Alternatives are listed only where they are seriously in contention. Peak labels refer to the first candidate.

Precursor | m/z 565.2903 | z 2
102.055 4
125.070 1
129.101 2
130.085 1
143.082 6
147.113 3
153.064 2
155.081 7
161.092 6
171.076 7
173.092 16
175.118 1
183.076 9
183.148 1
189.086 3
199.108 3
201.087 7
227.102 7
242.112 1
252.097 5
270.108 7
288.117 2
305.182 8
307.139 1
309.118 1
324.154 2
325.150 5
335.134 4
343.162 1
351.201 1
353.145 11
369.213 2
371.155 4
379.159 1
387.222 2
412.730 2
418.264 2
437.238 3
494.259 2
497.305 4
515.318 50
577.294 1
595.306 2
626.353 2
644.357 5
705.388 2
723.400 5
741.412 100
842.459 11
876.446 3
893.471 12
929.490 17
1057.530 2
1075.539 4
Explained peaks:
| m/z | ion |
|---|---|
| 741.412 | y7 |
| 515.318 | y5 |
| 929.490 | y9 |
| 173.092 | a2 |
| 842.459 | y8 |
| 183.076 | b2-H2O |
| 305.182 | y3 |
| 270.108 | b3-H2O |
| 171.076 | internal ST-H2O |
| 201.087 | b2 |
| 227.102 | internal PE |
| 161.092 | internal ST-CO |
| 644.357 | y6 |
| 723.400 | y7-H2O |
| 497.305 | y5-H2O |
| 371.155 | b4-H2O |
| 102.055 | a1 |
| 437.238 | internal PEPL |
| 147.113 | y1 |
| 199.108 | internal TP |
| 189.086 | internal ST |
| 369.213 | internal PLGT |
| 626.353 | y6-H2O |
| 412.730 | y8-H2O^2 |
| 595.306 | internal PEPLGT |
| 129.101 | y1-H2O |
| 494.259 | internal PEPLG |
| 288.117 | b3 |
| 418.264 | y4 |
| 324.154 | internal PEP |
| 130.085 | y1-NH3 |
Candidate sequences:
#1 EASTPEPLGTK - very strong, 99%
Modifications: none | Elemental formula: C48H80N12O19 | Calculated monoisotopic mass: 1128.5663 Da | Mass error: -0.2 ppm | Cleavages seen: 8 of 10 | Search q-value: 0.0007 | Measured neutral mass: 1128.566 Da

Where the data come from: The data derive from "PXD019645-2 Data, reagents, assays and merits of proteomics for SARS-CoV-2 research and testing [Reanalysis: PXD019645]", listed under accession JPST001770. Digested with trypsin. Note that the instrument was Orbitrap Fusion Lumos.